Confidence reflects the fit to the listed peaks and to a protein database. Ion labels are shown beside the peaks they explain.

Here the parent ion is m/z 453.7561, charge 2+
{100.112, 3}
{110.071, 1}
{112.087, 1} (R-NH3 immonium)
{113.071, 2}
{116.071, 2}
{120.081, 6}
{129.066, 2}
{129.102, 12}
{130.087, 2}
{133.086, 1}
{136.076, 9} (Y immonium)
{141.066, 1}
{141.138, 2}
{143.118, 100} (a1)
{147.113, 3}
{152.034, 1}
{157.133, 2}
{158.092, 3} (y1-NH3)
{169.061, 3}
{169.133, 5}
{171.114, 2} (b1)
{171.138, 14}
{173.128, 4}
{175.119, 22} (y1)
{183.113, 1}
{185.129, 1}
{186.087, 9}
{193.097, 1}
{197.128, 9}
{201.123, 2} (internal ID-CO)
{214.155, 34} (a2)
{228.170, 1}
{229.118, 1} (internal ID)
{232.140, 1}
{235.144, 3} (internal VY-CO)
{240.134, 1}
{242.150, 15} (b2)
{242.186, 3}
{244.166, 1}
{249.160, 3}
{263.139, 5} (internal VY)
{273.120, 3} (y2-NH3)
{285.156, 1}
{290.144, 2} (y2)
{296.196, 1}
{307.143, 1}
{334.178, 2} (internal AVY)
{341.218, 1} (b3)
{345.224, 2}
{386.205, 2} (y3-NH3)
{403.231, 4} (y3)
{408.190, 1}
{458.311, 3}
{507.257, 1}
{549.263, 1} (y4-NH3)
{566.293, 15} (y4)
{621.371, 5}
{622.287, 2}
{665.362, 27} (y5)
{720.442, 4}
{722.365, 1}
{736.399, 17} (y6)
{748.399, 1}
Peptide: [Carbamidomethyl]-LAVYIDR
Certainty: 0.90
Modifications: carbamidomethylation on the N-terminus; Precursor mass error: +0.6 ppm; Intensity explained: 69%; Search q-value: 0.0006; Species: Homo sapiens

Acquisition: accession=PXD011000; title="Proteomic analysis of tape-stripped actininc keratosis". The sample is from Homo sapiens. Recorded for this sample: material: skin stratum corneum (tape strip); clinical group: actinic keratosis lesion. Cleavage enzyme: trypsin. Instrument and fragmentation method: Q Exactive, HCD.